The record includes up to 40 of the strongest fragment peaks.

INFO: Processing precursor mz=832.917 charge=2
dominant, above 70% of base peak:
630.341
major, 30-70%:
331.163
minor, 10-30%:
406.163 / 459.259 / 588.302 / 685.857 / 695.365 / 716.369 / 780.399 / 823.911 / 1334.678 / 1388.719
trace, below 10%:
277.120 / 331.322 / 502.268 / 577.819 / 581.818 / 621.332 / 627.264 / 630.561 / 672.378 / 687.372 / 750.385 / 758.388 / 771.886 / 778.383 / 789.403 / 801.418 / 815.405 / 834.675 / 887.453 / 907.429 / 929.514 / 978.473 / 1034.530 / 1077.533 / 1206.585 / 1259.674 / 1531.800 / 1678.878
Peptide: FEEPKFEAVEKPQS (prob. 99%)
Monoisotopic mass: 1663.8094 Da | Matched intensity: 85% | Cleavages seen: 12 of 13 | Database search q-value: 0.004 | Species: Camelus dromedarius | Residues whose order the peaks leave open: F1-E2
Assignments: 277.120 [b2] | 331.163 [y3] | 406.163 [b3] | 459.259 [y4] | 502.268 [int(EPKF)] | 581.818 [y10^2+] | 588.302 [y5] | 621.332 [y11-H2O^2+] | 630.341 [y11^2+] | 672.378 [int(PKFEAV)] | 685.857 [y12-H2O^2+] | 687.372 [y6] | 716.369 [b12^2+] | 750.385 [y13-H2O^2+] | 771.886 [b13-NH3^2+] | 778.383 [b6] | 780.399 [b13^2+] | 823.911 [precursor-H2O^2+] | 887.453 [y8] | 907.429 [b7] | 978.473 [b8] | 1034.530 [y9] | 1077.533 [b9] | 1206.585 [b10] | 1259.674 [y11] | 1334.678 [b11] | 1388.719 [y12]

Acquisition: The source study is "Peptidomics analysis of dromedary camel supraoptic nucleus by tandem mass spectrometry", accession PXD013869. Source organism: Camelus dromedarius. Experimental condition: run type: fraction series; material: supraoptic nucleus; setting: summer; extract: aqueous 2,5-dihydroxybenzoic acid extract, C18 HPLC fraction. There was no protease digestion in this experiment. Data were collected on impact HD.